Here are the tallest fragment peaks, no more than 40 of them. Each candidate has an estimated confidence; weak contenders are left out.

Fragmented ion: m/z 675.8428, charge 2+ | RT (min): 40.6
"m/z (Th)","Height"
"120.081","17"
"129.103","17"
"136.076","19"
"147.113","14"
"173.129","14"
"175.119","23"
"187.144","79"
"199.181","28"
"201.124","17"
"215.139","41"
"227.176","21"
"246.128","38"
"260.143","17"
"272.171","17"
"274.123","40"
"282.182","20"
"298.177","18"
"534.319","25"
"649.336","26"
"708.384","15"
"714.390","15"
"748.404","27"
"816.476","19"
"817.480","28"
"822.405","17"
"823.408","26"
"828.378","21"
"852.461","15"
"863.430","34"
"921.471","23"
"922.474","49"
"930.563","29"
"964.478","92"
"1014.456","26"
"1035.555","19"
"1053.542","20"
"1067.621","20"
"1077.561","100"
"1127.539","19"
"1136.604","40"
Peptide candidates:
* VC[Propionamide]LTDVTIMER (75%)
Measured neutral mass: 1349.671 Da
Labelled peaks:
175.119 → y1
246.128 → a2
274.123 → b2
649.336 → y5
748.404 → y6
863.430 → y7
964.478 → y8
1077.561 → y9

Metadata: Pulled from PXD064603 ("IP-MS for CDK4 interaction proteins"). The biological material was derived from Homo sapiens. Sample details: strain: HEK-293T; material: cells; genotype: Flag empty vector; treatment: anti-Flag immunoprecipitation; time: 48 h after transfection; extract: Flag M2-agarose pull-down, SDS-PAGE. Proteolysis: trypsin. Run on Orbitrap Fusion Lumos, fragmented with HCD.